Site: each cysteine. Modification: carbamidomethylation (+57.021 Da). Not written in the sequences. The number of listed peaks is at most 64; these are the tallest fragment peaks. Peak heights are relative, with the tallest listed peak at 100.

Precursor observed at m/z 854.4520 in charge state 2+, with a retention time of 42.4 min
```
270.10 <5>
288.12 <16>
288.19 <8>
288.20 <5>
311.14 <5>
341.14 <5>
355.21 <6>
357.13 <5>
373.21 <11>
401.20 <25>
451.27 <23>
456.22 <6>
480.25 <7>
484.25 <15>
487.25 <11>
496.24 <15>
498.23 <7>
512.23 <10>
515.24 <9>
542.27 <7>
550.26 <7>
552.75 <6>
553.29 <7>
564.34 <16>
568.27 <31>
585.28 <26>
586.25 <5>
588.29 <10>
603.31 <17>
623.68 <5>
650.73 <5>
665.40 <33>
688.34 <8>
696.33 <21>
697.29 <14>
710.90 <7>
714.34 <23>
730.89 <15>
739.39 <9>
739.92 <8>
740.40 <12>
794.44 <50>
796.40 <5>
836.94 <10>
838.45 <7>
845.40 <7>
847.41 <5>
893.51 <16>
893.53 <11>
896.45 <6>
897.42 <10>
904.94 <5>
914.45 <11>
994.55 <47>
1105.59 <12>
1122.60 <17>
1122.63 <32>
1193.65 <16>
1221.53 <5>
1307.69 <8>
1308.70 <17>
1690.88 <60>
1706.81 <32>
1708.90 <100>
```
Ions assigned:
  288.20 y2
  451.27 y3
  564.34 y4
  665.40 y5
  794.44 y6
  893.51 y7
  994.55 y8
  1122.63 y9
  1193.65 y10
  1307.69 y11
  710.90 y12 2+
  739.39 y13 2+
  288.12 b3
  401.20 b4
  714.34 b7
  914.45 b9
  1105.59 y9-NH3
  553.29 y9-NH3 2+
  730.89 y13-NH3 2+
  498.23 b5-NH3
  568.27 b6-H2O
  696.33 b7-H2O
  896.45 b9-H2O
  897.42 b9-NH3
  373.21 a4
Peptide call: TEGLNAQTVETLYLR, probability 99%
Modifications: none | Share of listed intensity explained: 47% | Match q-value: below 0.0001 | Organism: Caulobacter vibrioides | Measured neutral mass: 1706.889 Da | Order taken from the database: T1-E2, L14-R15

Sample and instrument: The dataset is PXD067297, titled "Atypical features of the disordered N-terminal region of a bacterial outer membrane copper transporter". The origin of the sample is Caulobacter vibrioides NA1000. Protease used: trypsin. MS used: timsTOF Pro.